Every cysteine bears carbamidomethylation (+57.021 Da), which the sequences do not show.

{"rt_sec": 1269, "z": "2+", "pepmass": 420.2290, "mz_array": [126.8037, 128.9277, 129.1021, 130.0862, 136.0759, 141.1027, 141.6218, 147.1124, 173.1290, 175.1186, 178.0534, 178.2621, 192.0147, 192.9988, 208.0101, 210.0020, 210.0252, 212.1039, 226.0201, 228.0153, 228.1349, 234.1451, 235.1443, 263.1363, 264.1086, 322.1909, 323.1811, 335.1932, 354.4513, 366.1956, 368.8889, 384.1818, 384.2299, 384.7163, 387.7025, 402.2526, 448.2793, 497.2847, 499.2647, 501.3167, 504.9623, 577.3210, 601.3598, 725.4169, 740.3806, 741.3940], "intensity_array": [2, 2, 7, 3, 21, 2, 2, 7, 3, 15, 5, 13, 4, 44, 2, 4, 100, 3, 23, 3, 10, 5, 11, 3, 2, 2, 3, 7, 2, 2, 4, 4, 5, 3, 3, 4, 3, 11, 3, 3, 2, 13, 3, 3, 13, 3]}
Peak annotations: 129.1021: y1-H2O; 130.0862: y1-NH3; 136.0759: imm. Y; 147.1124: y1; 234.1451: y2; 235.1443: a2; 263.1363: b2; 335.1932: y3; 448.2793: y4; 577.3210: y5; 740.3806: y6
Putative IDs:
1) VYELTSK (99%)
Modifications: none
Chemical formula: C38H62N8O13
Calculated monoisotopic mass: 838.4436 Da
Error: -0.2 ppm
Bond coverage: 6 of 6
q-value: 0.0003
Source protein: Microprocessor complex subunit DGCR8 (Dgcr8, Q9EQM6)
Residues: 608-614
Species: Mus musculus
Residues whose order the peaks leave open: none

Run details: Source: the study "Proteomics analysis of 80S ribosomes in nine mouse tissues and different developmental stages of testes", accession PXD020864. Taxon: Mus musculus. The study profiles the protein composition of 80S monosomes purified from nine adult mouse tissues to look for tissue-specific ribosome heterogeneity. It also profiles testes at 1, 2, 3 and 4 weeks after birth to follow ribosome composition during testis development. Recorded for this sample: material: testis; time: 4 weeks postnatal; extract: 80S ribosome (monosome) proteins. Protease for the digest: trypsin. The mass spectrometer used was Orbitrap Fusion Lumos, with HCD as the fragmentation method.